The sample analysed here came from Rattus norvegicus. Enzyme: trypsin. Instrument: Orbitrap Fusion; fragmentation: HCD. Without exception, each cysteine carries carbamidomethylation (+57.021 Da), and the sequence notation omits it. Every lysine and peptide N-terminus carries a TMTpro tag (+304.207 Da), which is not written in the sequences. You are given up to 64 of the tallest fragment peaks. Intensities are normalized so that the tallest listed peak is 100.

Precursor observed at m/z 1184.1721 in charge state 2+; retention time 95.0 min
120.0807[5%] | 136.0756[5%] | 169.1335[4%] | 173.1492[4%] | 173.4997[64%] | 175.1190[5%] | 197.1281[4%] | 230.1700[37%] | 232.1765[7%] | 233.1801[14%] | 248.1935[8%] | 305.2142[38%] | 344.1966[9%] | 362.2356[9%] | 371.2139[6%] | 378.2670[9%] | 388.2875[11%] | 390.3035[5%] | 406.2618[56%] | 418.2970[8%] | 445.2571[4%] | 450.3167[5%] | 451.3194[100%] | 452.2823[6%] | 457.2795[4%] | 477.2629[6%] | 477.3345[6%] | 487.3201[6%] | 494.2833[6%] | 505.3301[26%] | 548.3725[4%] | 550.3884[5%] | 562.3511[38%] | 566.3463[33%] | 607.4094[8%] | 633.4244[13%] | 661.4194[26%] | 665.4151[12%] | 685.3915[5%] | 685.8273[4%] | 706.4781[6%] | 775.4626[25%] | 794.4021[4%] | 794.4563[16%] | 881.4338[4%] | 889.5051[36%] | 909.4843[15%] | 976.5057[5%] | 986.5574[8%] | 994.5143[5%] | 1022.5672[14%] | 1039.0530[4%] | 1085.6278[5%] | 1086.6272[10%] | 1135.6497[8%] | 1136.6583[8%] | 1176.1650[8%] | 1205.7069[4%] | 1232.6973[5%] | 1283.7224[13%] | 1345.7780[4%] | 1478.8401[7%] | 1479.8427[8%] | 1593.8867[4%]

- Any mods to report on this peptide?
  No modifications to list.

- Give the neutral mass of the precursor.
  Result 2366.330 Da; calc: (m/z − 1.00728) × 2.

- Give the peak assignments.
  y1+ = 451.3194; y2+ = 566.3463; y3+ = 665.4151; y4+ = 794.4563; y5+ = 909.4843; y6+ = 1022.5672; y7+ = 1135.6497; y10+ = 1478.8401; b1+ = 406.2618; b2+ = 505.3301; b3+ = 562.3511; b4+ = 661.4194; b5+ = 775.4626; b6+ = 889.5051; b7+ = 986.5574; b8+ = 1085.6278; b9+ = 1232.6973; b10+ = 1345.7780; b2-H2O+ = 487.3201; a1+ = 378.2670; a2+ = 477.3345; a4+ = 633.4244; int PV-CO = 169.1335; int PV = 197.1281; int PVF = 344.1966; int PVFL = 457.2795; int PVFLLD = 685.3915; Imm-F = 120.0807; tag ion = 305.2142; y7+ isotope = 1136.6583; y10+ isotope = 1479.8427

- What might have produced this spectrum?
  TVGVNNPVFLLDEVDK
Match confidence: 99%

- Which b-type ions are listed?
  b1, b2, b3, b4, b5, b6, b7, b8, b9 and b10.

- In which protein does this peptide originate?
  Lon protease homolog 2, peroxisomal (Lonp2, Q3MIB4), residues 431 to 446 (other genes whose proteins hold it: 1).

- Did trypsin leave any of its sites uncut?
  Zero missed sites.

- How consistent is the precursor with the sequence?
  The calculated m/z comes out at 1184.1744, for an error of -1.9 ppm.